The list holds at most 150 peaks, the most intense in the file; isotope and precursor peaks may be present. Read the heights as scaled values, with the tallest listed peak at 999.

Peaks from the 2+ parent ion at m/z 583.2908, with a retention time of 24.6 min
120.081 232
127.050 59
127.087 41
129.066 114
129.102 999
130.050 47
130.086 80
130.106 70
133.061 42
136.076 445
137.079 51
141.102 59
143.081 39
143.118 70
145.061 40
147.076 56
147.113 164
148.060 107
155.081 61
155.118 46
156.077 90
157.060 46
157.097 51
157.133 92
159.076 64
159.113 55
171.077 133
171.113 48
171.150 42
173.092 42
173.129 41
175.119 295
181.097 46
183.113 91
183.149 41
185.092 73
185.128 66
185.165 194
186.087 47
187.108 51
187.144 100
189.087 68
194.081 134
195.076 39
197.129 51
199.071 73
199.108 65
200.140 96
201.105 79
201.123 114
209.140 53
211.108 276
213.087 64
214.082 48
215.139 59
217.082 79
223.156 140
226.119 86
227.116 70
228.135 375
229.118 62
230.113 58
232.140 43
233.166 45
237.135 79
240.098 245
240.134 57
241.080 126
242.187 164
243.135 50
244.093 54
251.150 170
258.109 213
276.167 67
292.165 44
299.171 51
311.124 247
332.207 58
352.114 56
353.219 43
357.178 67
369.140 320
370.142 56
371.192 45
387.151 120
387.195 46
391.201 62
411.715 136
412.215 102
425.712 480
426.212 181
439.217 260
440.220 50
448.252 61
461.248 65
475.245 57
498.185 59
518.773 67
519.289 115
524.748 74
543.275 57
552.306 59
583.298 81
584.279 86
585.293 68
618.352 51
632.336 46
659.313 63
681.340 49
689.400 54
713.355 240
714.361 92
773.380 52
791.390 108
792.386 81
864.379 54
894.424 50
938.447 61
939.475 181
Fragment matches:
148.06 → y1 +E
311.12 → y2 +Y
439.22 → y3 +K
552.31 → y4 +L
681.34 → y5 +E
938.45 → y7 +EQ
228.14 → b2 +VQ
357.18 → b3 +E
130.05 → y1-H2O
791.39 → y6-H2O
524.75 → y8-H2O++
211.11 → b2-NH3
200.14 → a2
369.14 → internal-EQE-H2O
371.19 → internal-QEL
387.15 → internal-EQE
136.08 → imm. Y
137.08 → imm. Y M+1
370.14 → internal-EQE-H2O M+1
440.22 → y3 M+1
Candidate peptides:
1. VQEQELKYE (0.99)
Theoretical neutral mass: 1164.5663 Da
Error: +0.7 ppm
Share of listed intensity explained: 24%
From protein: MICOS complex subunit Mic60 (Immt, Q8CAQ8)
Location: 499-507
Cleavage: one end was not made by the enzyme

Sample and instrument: The biological material was derived from Mus musculus. Experimental condition: material: kidney mitochondrial membranes; genotype: Ndufs4 knockout (-/-); health: Leigh syndrome model; time: age 4-5 weeks. Digestion of the proteins employed trypsin. Mass spectrometer Q Exactive HF, fragmentation HCD.